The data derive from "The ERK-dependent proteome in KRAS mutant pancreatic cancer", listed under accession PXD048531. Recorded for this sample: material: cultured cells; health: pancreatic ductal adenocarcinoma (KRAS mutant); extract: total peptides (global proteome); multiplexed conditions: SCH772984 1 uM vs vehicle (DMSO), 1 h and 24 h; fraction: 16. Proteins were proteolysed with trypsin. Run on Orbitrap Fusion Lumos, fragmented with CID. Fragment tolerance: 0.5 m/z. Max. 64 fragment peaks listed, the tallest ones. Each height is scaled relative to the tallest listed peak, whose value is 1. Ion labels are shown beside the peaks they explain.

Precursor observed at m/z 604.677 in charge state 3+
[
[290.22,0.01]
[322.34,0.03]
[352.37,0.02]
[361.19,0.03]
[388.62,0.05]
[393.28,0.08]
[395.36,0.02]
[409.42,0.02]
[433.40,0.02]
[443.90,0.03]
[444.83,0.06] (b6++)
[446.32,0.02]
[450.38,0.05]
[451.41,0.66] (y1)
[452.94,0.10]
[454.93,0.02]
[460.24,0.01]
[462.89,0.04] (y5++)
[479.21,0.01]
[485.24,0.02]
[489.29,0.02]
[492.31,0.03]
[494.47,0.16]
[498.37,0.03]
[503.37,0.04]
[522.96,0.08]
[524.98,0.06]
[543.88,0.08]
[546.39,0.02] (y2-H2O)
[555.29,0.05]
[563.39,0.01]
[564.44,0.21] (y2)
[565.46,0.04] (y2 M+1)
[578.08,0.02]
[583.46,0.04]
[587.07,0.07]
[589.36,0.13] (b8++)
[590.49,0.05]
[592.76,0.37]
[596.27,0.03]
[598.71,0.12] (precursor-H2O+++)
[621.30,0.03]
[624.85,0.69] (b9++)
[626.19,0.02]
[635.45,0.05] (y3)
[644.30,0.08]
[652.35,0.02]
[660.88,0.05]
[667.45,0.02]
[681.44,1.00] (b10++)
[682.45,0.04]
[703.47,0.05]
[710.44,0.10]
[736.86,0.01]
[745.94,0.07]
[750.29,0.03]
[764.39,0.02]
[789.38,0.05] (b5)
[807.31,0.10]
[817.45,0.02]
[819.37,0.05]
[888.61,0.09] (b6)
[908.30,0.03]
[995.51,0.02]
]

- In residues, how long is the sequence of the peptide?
  Number of residues: 11.

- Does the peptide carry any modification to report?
  Yes. Present: a TMTpro tag on the N-terminus, carbamidomethylation on C7 and a TMTpro tag on K11.

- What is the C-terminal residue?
  It is lysine (K).

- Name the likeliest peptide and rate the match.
  (+304.21)-QAGEVVC(+57.02)EAIK(+304.21), 0.99

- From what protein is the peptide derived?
  Inositol monophosphatase 1 (IMPA1, P29218), residues 18 to 28.